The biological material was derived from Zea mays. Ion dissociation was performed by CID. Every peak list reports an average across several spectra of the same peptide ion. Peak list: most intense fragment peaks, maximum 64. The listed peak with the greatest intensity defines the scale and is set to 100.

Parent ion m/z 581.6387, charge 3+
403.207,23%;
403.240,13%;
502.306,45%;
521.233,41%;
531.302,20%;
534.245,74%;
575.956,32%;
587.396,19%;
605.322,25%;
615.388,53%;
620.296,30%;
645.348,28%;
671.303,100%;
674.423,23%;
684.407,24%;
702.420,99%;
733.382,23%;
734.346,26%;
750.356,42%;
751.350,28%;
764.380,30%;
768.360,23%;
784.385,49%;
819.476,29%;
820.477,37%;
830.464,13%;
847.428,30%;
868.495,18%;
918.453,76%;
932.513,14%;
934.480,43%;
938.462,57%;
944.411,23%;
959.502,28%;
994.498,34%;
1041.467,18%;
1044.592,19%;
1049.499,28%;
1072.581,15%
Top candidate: RFVVLSPC(cam)LHMMPR - 0.99
Formula: C77H127N23O17S3 | Calculated mass: 1741.8942 Da | Share of listed intensity explained: 53% | Order taken from the database: R1-V3, M12-R14
Peak annotations: 403.207 [y3], 403.240 [b3], 502.306 [b4], 521.233 [y8(2+)], 534.245 [y4], 575.956 [prec-NH3(3+)], 587.396 [a5], 605.322 [b10(2+)], 615.388 [b5], 671.303 [y5], 674.423 [a6], 684.407 [b6-H2O], 702.420 [b6], 784.385 [y6], 944.411 [y7], 959.502 [b8], 1041.467 [y8], 1044.592 [a9], 1072.581 [b9]